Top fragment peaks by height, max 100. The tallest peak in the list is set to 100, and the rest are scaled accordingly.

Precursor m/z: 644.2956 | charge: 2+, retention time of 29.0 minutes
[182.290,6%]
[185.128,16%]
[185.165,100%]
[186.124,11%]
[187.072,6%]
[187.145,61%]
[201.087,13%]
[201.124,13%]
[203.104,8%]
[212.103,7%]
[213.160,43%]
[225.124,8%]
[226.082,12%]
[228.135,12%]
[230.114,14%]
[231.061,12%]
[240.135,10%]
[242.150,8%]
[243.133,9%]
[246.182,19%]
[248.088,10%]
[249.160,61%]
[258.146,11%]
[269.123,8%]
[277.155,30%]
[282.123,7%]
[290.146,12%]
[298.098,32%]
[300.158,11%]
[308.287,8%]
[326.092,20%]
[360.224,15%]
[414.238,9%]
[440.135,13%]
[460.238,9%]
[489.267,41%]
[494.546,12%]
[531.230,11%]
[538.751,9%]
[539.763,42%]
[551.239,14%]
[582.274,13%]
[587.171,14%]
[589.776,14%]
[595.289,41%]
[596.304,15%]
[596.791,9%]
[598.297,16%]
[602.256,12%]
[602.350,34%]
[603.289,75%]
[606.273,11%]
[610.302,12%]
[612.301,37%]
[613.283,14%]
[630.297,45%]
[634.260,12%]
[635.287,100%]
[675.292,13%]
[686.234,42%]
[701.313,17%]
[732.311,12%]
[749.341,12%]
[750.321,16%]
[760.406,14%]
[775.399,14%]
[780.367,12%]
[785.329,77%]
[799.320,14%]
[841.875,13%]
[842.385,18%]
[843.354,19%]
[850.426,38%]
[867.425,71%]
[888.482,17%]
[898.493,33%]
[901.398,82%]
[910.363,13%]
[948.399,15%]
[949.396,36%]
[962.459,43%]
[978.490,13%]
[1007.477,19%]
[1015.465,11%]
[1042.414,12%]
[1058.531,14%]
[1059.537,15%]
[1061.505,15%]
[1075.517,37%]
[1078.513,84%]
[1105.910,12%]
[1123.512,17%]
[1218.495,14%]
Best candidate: [Formyl]-HC[Carbamidomethyl]NM[Oxidation]VLENVK
Match confidence: favoured
Peak annotations: 246.182 y2, 360.224 y3, 489.267 y4, 602.350 y5, 326.092 b2, 440.135 b3, 587.171 b4, 686.234 b5, 799.320 b6, 1042.414 b8, 1058.531 y9-CH4SO, 910.363 b7-H2O, 298.098 a2, 635.287 prec-H2O²⁺, 1059.537 y9-CH4SO isotope

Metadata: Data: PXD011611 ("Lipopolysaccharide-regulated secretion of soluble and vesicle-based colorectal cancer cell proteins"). Organism: Homo sapiens. Experimental condition: health: colorectal cancer. Cleavage enzyme: trypsin. MS/MS on Q Exactive, fragmentation by HCD.